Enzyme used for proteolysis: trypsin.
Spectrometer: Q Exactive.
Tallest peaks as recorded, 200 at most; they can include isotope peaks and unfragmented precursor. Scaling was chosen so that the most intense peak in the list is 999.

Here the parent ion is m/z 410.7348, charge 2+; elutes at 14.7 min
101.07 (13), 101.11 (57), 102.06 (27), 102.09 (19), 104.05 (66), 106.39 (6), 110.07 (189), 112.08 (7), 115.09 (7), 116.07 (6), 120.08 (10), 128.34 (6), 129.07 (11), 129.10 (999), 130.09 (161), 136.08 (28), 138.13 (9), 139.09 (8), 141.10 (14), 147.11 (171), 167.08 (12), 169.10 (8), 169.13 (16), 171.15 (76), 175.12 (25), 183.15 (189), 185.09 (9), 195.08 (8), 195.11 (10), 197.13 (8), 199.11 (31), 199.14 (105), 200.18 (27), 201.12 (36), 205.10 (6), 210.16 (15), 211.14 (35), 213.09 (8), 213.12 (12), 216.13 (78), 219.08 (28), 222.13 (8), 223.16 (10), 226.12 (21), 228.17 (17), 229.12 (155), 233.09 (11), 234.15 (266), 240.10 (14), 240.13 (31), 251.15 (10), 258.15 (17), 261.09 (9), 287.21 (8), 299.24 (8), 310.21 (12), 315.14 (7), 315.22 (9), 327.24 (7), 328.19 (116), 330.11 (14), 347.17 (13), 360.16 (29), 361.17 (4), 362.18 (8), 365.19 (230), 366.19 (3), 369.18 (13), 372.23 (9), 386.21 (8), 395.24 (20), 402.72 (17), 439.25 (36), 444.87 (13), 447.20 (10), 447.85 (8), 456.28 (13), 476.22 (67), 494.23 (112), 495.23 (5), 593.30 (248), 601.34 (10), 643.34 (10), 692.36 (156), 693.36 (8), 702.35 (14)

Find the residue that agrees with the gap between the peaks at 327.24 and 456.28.
The peaks are 129.04 apart, matching glutamate (E) with residue mass 129.04.

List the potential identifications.
KVVEMSK (prob. 99%)

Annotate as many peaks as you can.
a(1) = 101.11, Imm-E = 102.06, Imm-M = 104.05, y(1)-H2O = 129.10, y(1)-NH3 = 130.09, y(1) = 147.11, internal VV-CO = 171.15, internal VV = 199.14, a(2) = 200.18, internal VE-CO = 201.12, b(2)-H2O = 210.16, b(2)-NH3 = 211.14, y(2)-H2O = 216.13, internal MS = 219.08, b(2) = 228.17, internal VE = 229.12, internal EM-CO = 233.09, y(2) = 234.15, internal EM = 261.09, a(3) = 299.24, b(3)-NH3 = 310.21, b(3) = 327.24, internal VVE = 328.19, y(3)-H2O = 347.17, internal VEM = 360.16, internal VEM isotope = 361.17, y(3) = 365.19, y(3) isotope = 366.19, b(4)-NH3 = 439.25, internal VEMS = 447.20, b(4) = 456.28, y(4)-H2O = 476.22, y(4) = 494.23, y(4) isotope = 495.23, y(5) = 593.30, y(6) = 692.36, y(6) isotope = 693.36

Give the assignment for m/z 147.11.
m/z: 147.11 | Ion: y(1) | Description: the last residue (K), charge 1+

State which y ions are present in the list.
y1, y2, y3, y4, y5 and y6.

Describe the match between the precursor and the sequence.
The m/z calculates to 410.7335, so the error is +3.2 ppm.